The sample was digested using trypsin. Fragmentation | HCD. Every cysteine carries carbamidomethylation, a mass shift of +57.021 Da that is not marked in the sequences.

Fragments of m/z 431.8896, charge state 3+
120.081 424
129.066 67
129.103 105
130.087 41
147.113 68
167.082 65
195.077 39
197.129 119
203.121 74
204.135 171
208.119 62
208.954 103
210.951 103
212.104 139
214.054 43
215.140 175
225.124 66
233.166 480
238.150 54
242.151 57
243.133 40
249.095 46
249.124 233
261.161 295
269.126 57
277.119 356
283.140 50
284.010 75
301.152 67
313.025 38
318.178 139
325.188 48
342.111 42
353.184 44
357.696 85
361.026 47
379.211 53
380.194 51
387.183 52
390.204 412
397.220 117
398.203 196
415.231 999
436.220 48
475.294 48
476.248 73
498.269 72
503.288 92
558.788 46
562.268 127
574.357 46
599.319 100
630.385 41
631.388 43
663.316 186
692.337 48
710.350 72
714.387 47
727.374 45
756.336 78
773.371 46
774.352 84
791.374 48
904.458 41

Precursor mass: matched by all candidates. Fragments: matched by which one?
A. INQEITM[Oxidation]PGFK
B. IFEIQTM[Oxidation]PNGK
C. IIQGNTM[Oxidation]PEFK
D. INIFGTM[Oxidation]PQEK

It's B: IFEIQTM[Oxidation]PNGK. Looking at matched b and y ions, we get 1 for A, 12 for B, 1 for C and 1 for D.

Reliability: very high, 99%
Peak identities:
y(1): 147.113
y(2): 204.135
y(3): 318.178
y(4): 415.231
y(4)²⁺: 208.119
y(5): 562.268
y(6): 663.316
y(7): 791.374
y(8): 904.458
b(2): 261.161
b(3): 390.204
b(4): 503.288
y(1)-H2O: 129.103
y(1)-NH3: 130.087
y(3)-NH3: 301.152
y(4)-H2O: 397.220
y(4)-NH3: 398.203
y(5)-CH4SO: 498.269
y(6)-CH4SO: 599.319
y(7)-CH4SO: 727.374
y(7)-H2O: 773.371
y(7)-NH3: 774.352
y(7)-H2O²⁺: 387.183
b(6)-H2O: 714.387
a(2): 233.166
a(4): 475.294
int PN: 212.104
int EI-CO: 215.140
int EI-H2O: 225.124
int IQ: 242.151
int EI: 243.133
int FE-CO: 249.124
int PNG: 269.126
int FE: 277.119
imm(F): 120.081